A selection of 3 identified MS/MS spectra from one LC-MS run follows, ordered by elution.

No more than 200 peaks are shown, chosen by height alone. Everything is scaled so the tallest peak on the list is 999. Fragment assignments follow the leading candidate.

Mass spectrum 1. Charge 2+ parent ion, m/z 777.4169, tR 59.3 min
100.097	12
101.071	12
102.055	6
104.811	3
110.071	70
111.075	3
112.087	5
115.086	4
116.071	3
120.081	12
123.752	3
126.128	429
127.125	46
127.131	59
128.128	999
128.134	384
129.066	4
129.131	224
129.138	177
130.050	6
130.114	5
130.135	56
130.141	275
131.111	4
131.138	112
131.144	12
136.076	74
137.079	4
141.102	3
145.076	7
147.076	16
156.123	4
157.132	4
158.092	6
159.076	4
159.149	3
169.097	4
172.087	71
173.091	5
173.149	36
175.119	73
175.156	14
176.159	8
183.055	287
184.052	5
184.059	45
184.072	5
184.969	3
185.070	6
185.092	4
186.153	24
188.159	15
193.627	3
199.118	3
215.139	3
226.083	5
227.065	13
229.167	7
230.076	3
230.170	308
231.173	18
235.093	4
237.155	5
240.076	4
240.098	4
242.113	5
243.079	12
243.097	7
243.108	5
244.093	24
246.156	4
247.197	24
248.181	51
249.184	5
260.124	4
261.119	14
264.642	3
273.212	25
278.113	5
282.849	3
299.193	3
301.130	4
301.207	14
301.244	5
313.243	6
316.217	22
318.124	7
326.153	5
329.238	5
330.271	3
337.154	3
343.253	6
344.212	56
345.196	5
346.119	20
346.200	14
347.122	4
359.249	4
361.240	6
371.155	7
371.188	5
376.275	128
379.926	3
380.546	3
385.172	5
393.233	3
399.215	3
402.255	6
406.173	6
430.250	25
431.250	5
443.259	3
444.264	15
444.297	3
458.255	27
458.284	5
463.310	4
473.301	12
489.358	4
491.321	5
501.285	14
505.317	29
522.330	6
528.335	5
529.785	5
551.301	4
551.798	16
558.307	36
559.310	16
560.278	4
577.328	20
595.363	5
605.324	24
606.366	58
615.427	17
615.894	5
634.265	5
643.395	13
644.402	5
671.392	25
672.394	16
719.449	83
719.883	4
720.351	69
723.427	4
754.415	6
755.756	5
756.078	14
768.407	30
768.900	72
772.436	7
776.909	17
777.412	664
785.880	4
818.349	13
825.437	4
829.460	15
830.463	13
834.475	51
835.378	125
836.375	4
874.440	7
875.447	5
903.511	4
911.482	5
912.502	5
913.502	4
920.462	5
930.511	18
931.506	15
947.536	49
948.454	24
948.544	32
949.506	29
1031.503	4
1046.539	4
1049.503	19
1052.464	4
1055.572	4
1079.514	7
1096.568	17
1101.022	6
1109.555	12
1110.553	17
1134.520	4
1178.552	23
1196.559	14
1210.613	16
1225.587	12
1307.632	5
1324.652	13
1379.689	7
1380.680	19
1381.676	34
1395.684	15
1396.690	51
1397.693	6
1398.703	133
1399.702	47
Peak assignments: 376.275 y1, 505.317 y2, 606.366 y3, 719.449 y4, 834.475 y5, 949.506 y6, 1096.568 y7, 1210.613 y8, 344.212 b1, 458.255 b2, 605.324 b3, 720.351 b4, 835.378 b5, 948.454 b6, 1049.503 b7, 1178.552 b8, 359.249 y1-NH3, 818.349 b5-NH3, 1031.503 b7-H2O, 316.217 a1, 577.328 a3, 920.462 a6, 768.407 parent-H2O(2+), 768.900 parent-NH3(2+), 777.412 parent(2+), 102.055 immonium E, 120.081 immonium F, 230.170 whole tag, 126.128 reporter ion, 127.125 reporter ion, 127.131 reporter ion, 128.128 reporter ion, 128.134 reporter ion, 129.131 reporter ion, 129.138 reporter ion, 130.135 reporter ion, 130.141 reporter ion, 131.138 reporter ion, 131.144 reporter ion, 231.173 whole tag 13C, 836.375 b5 13C
Possible identities:
1. (tmt)-NNFDDITEK(tmt) [high, 99%]
Elemental formula: C62[13C]8H110N14[15N]2O23 | Monoisotopic mass: 1552.8139 Da | Mass error: +3.5 ppm | Backbone bonds with an ion: 8 of 8 | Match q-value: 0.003 | Taxon: Plasmodium falciparum | Specificity: one end was not made by the enzyme

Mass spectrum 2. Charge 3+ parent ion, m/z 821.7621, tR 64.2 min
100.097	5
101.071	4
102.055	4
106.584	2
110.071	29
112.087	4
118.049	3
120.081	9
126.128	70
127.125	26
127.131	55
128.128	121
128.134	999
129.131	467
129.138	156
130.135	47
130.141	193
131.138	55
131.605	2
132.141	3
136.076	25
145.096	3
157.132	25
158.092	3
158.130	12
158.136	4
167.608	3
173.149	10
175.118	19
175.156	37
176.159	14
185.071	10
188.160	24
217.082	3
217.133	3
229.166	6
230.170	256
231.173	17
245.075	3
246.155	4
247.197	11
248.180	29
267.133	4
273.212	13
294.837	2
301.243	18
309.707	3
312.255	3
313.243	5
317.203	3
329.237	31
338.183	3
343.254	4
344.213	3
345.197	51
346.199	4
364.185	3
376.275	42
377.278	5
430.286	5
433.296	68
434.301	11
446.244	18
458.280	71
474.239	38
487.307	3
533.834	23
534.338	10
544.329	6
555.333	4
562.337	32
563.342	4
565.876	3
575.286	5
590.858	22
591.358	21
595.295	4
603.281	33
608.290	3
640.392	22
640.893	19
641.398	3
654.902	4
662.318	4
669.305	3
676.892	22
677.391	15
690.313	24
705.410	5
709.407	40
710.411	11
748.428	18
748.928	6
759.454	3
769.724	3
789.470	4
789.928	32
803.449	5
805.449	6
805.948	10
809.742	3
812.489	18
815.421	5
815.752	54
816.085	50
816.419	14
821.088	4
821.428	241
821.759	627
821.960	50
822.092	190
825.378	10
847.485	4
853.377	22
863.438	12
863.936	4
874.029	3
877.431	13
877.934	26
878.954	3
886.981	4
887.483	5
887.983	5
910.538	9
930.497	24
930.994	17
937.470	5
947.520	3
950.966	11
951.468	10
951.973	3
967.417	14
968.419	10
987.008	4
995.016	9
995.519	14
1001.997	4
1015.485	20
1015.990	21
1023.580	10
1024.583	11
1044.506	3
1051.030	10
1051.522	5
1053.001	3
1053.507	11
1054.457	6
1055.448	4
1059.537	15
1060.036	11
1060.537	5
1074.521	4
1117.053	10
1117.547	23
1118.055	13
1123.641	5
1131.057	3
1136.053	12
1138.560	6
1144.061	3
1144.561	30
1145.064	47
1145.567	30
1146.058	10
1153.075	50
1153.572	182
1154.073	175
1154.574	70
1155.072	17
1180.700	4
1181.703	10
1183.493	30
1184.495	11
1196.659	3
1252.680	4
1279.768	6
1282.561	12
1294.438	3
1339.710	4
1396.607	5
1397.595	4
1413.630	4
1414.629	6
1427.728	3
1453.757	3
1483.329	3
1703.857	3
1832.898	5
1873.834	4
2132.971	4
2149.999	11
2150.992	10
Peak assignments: 376.275 y1, 433.296 y2, 562.337 y3, 709.407 y4, 533.834 y5(2+), 1180.700 y6, 590.858 y6(2+), 1279.768 y7, 640.392 y7(2+), 748.428 y9(2+), 805.449 y10(2+), 886.981 y11(2+), 930.497 y12(2+), 995.016 y13(2+), 1059.537 y14(2+), 345.197 b1, 474.239 b2, 603.281 b3, 690.313 b4, 853.377 b5, 967.417 b6, 1054.457 b7, 1183.493 b8, 1282.561 b9, 1396.607 b10, 877.431 b11(2+), 950.966 b12(2+), 1015.485 b13(2+), 544.329 y3-H2O, 1051.030 y14-NH3(2+), 317.203 a1, 446.244 a2, 575.286 a3, 662.318 a4, 825.378 a5, 815.421 parent-H2O(3+), 815.752 parent-NH3(3+), 821.428 parent(3+), 102.055 immonium E, 120.081 immonium F, 136.076 immonium Y, 230.170 whole tag, 126.128 reporter ion, 127.125 reporter ion, 127.131 reporter ion, 128.128 reporter ion, 128.134 reporter ion, 129.131 reporter ion, 129.138 reporter ion, 130.135 reporter ion, 130.141 reporter ion, 131.138 reporter ion, 132.141 reporter ion 13C, 231.173 whole tag 13C, 346.199 b1 13C, 377.278 y1 13C, 434.301 y2 13C, 534.338 y5(2+) 13C, 563.342 y3 13C, 591.358 y6(2+) 13C, 640.893 y7(2+) 13C, 641.398 y7(2+) 13C2, 710.411 y4 13C, 748.928 y9(2+) 13C, 805.948 y10(2+) 13C, 816.085 parent-NH3(3+) 13C, 816.419 parent-NH3(3+) 13C2, 821.759 parent(3+) 13C, 822.092 parent(3+) 13C2, 877.934 b11(2+) 13C, 887.483 y11(2+) 13C, 887.983 y11(2+) 13C2, 930.994 y12(2+) 13C, 951.468 b12(2+) 13C, 951.973 b12(2+) 13C2, 968.419 b6 13C, 995.519 y13(2+) 13C, 1015.990 b13(2+) 13C, 1051.522 y14-NH3(2+) 13C, 1060.036 y14(2+) 13C, 1060.537 y14(2+) 13C2, 1181.703 y6 13C, 1184.495 b8 13C
Possible identities:
1. (tmt)-DEESYNSEVNK(tmt)FEGK(tmt) via the M+1 peak [high, 99%]
Elemental formula: C99[13C]12H171N22[15N]3O37 | Monoisotopic mass: 2461.2581 Da | Backbone bonds with an ion: 14 of 14 | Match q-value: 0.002 | Taxon: Plasmodium falciparum

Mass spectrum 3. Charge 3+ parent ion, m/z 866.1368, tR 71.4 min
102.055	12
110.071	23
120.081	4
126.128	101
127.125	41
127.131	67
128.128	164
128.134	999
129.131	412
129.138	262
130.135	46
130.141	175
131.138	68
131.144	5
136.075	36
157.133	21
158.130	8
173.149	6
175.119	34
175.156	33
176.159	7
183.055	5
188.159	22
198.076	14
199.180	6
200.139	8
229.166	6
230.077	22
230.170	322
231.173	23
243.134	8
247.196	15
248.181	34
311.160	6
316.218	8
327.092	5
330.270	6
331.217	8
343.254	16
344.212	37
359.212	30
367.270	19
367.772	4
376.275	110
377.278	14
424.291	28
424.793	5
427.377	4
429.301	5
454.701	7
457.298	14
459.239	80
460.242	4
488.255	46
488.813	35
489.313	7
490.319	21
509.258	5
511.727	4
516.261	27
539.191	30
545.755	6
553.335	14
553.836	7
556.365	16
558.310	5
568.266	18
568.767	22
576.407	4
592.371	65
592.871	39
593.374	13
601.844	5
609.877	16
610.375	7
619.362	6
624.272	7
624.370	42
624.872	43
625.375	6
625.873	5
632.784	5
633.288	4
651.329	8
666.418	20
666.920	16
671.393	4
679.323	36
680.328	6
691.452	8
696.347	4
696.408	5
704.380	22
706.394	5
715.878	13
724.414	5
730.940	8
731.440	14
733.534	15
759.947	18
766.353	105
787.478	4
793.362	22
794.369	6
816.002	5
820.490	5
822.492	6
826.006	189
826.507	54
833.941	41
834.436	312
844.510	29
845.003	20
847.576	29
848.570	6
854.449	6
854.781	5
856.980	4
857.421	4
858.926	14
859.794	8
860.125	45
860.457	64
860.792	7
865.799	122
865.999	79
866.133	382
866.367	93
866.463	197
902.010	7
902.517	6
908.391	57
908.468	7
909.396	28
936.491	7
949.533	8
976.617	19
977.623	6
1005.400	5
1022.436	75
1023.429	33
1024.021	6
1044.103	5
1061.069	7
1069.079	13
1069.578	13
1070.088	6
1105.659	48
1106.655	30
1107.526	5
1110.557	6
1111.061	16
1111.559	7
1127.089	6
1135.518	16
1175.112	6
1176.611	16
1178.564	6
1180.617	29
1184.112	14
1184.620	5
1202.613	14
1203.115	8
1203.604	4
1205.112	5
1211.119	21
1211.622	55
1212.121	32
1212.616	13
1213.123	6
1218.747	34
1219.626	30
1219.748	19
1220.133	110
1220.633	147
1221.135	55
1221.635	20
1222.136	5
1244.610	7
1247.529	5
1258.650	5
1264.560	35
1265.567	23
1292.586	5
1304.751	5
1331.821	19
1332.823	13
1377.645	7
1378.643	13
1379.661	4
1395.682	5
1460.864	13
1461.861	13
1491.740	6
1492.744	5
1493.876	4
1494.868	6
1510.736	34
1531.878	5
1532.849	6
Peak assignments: 376.275 y1, 733.534 y2, 367.270 y2(2+), 847.576 y3, 424.291 y3(2+), 976.617 y4, 488.813 y4(2+), 1105.659 y5, 553.335 y5(2+), 1218.747 y6, 609.877 y6(2+), 1331.821 y7, 666.418 y7(2+), 1460.864 y8, 730.940 y8(2+), 787.478 y9(2+), 902.010 y11(2+), 1069.079 y14(2+), 344.212 b1, 459.239 b2, 516.261 b3, 679.323 b4, 793.362 b5, 908.391 b6, 1022.436 b7, 1135.518 b8, 1264.560 b9, 1377.645 b10, 1110.557 b15(2+), 1005.400 b7-NH3, 1247.529 b9-NH3, 316.218 a1, 651.329 a4, 1107.526 a8, 859.794 parent-H2O(3+), 860.125 parent-NH3(3+), 865.799 parent(3+), 102.055 immonium E, 136.075 immonium Y, 230.170 whole tag, 126.128 reporter ion, 127.125 reporter ion, 127.131 reporter ion, 128.128 reporter ion, 128.134 reporter ion, 129.131 reporter ion, 129.138 reporter ion, 130.135 reporter ion, 130.141 reporter ion, 131.138 reporter ion, 131.144 reporter ion, 231.173 whole tag 13C, 367.772 y2(2+) 13C, 377.278 y1 13C, 424.793 y3(2+) 13C, 460.242 b2 13C, 489.313 y4(2+) 13C, 553.836 y5(2+) 13C, 610.375 y6(2+) 13C, 666.920 y7(2+) 13C, 680.328 b4 13C, 731.440 y8(2+) 13C, 794.369 b5 13C, 860.457 parent-NH3(3+) 13C, 860.792 parent-NH3(3+) 13C2, 866.133 parent(3+) 13C, 866.463 parent(3+) 13C2, 902.517 y11(2+) 13C, 909.396 b6 13C, 977.623 y4 13C, 1069.578 y14(2+) 13C, 1070.088 y14(2+) 13C2, 1106.655 y5 13C, 1111.061 b15(2+) 13C, 1111.559 b15(2+) 13C2, 1219.748 y6 13C, 1265.567 b9 13C, 1332.823 y7 13C, 1378.643 b10 13C, 1461.861 y8 13C
Possible identities:
1. (tmt)-NN(deam)GYNDNIELIEENK(tmt)K(tmt) via the M+1 peak [fairly high, 90%]
Elemental formula: C104[13C]12H186N25[15N]3O38 | Monoisotopic mass: 2594.3796 Da | Backbone bonds with an ion: 15 of 15 | Taxon: Plasmodium falciparum

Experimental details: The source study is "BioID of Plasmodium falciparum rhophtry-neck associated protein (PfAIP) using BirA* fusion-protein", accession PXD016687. The sample material stems from Plasmodium falciparum. The study characterises the rhoptry protein ARO and its interacting protein AIP in Plasmodium falciparum and their role in red blood cell invasion. Proximity biotinylation (DiQ-BioID) was used: parasites expressing PfAIP-2xFKBP-GFP and a mCherry-FRB-BirA* ligase were split into rapalog-treated and untreated cultures, biotinylated proteins were enriched and compared by TMT labelling. The sample: material: schizont-infected erythrocytes; genotype: PfAIP-2xFKBP-GFP with mCherry-FRB-BirA* ligase; extract: streptavidin enrichment of biotinylated proteins; method: TMT labelling, nanoLC-MS/MS Q Exactive Plus, positive DDA; mixed samples: rapalog-treated and untreated. Proteolysis: trypsin.